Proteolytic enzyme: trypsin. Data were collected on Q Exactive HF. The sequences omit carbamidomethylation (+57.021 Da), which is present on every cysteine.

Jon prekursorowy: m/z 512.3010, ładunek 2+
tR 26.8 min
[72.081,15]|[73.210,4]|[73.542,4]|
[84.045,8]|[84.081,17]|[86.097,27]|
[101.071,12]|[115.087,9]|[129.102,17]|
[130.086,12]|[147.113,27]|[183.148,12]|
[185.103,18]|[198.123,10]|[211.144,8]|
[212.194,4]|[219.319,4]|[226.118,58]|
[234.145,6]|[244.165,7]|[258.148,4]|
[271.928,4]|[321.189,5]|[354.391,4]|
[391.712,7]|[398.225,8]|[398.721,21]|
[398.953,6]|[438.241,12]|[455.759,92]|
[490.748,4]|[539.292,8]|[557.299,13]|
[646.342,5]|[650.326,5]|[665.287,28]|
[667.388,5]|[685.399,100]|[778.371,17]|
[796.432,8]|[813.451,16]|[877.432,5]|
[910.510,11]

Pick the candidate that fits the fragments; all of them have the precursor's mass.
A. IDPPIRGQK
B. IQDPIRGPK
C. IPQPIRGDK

C
Count the b and y ions that match: 3 for A, 4 for B and 6 for C.

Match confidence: 0.99
Peak labels:
147.113 y1 +K
685.399 y6
813.451 y7 +Q
910.510 y8 +P
455.759 y8(2+)
211.144 b2 +IP
129.102 y1-18
130.086 y1-17
667.388 y6-18
796.432 y7-17
398.225 y7-18(2+)
398.721 y7-17(2+)
321.189 b3-18
183.148 a2
198.123 internal PQ-28
226.118 internal PQ
539.292 internal PIRGD
84.045 immonium Q-17
84.081 immonium K-17
86.097 immonium L/I
101.071 immonium Q